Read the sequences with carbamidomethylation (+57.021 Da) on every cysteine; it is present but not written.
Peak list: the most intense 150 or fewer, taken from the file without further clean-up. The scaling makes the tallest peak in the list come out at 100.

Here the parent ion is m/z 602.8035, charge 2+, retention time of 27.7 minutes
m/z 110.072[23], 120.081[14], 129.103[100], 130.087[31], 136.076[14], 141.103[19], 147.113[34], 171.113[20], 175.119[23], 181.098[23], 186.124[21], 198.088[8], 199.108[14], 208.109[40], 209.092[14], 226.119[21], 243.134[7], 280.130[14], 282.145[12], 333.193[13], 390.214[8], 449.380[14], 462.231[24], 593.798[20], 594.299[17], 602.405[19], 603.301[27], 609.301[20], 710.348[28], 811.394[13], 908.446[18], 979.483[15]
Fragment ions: 129.103 y(1)-H2O, 208.109 b(2)-H2O, 147.113 y(1), 130.087 y(1)-NH3, 710.348 y(7), 462.231 y(5), 181.098 internal PT-H2O, 226.119 b(2), 171.113 internal PT-CO, 609.301 y(6), 593.798 precursor-H2O^2+, 908.446 y(9), 594.299 precursor-H2O^2+ isotope, 979.483 y(10), 199.108 internal PT, 120.081 immonium F, 209.092 b(2)-NH3, 280.130 b(3)-NH3, 811.394 y(8)
Assignment: QPAPTTFGGSNK (confident)
PTMs: none
Mass error: +3.4 ppm
Explained intensity: 70%
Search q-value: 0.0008
Organism: Equus caballus
Neutral mass: 1203.592 Da
Residues whose order the peaks leave open: Q1-P2, G8-N11

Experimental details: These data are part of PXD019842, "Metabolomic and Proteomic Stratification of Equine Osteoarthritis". Origin (species): Equus caballus. Sample conditions: material: synovial fluid; extract: ProteoMiner depleted. The protease here was trypsin. Instrument used: Q Exactive.